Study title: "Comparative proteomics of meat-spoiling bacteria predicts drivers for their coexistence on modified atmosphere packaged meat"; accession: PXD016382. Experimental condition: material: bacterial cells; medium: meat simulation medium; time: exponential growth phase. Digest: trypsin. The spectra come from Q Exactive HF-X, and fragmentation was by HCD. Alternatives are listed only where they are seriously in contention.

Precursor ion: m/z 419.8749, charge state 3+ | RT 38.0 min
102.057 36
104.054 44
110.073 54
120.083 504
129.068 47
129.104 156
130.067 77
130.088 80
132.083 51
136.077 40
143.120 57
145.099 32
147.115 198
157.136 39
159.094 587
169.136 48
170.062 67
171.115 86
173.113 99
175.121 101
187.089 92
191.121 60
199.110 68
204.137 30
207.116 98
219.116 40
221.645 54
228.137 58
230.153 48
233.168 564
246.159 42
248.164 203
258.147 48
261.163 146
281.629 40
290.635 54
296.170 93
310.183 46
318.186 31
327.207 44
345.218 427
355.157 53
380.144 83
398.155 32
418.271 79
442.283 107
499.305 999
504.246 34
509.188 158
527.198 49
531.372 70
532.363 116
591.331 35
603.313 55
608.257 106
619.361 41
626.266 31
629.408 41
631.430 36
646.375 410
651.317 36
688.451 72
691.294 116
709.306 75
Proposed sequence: EMHEVTWPTK
Posterior probability: 0.99
Other contenders: -
PTMs: none; Calculated monoisotopic mass: 1256.5860 Da; Error: +13.4 ppm; Cleavages seen: 6 of 9; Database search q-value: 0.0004; Source protein: Protein translocase subunit SecE (secE, A0AAW8RE64); Protein positions: 14-23; Protein's organism: Carnobacterium divergens; Residues whose order the peaks leave open: E1-H3, T6-W7
Peak identities: 102.057 = a1 | 104.054 = imm. M | 110.073 = imm. H | 129.104 = y1-18 | 130.088 = y1-17 | 147.115 = y1 | 159.094 = imm. W | 173.113 = y3^2 | 230.153 = y2-18 | 248.164 = y2 | 327.207 = y3-18 | 345.218 = y3 | 355.157 = b6-18^2 | 380.144 = b3-18 | 398.155 = b3 | 509.188 = b4-18 | 527.198 = b4 | 608.257 = b5-18 | 626.266 = b5 | 709.306 = b6-18